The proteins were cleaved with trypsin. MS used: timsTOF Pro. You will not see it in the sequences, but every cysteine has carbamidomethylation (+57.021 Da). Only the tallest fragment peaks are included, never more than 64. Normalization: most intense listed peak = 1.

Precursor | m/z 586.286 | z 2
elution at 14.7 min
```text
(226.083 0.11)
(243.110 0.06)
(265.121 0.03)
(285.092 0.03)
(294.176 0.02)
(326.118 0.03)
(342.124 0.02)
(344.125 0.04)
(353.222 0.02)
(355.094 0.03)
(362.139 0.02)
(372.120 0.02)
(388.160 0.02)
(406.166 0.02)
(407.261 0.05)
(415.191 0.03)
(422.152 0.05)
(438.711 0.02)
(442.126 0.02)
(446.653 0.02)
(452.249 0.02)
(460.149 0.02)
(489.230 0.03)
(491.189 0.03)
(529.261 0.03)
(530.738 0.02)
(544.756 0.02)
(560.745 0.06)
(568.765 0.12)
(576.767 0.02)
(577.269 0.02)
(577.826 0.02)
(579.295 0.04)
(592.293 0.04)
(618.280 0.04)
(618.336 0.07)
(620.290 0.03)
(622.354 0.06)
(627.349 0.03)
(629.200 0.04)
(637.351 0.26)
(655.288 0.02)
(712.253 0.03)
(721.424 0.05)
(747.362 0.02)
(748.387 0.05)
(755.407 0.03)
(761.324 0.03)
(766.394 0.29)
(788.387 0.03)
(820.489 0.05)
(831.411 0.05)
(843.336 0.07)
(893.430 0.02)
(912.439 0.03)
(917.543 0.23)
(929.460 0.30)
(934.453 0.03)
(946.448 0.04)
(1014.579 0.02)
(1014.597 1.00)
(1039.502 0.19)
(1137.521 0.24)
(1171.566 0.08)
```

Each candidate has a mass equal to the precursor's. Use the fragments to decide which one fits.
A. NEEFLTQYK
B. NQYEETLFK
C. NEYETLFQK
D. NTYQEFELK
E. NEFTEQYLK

Result: B, NQYEETLFK.

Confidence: 99%
Annotated peaks: 226.083 -> b2-17, 243.110 -> b2, 294.176 -> y2, 388.160 -> b3-18, 406.166 -> b3, 407.261 -> y3, 422.152 -> internal YEE, 529.261 -> y8^2+, 577.269 -> prec-18^2+, 637.351 -> y5, 748.387 -> y6-18, 766.394 -> y6, 912.439 -> y7-17, 929.460 -> y7, 1039.502 -> y8-18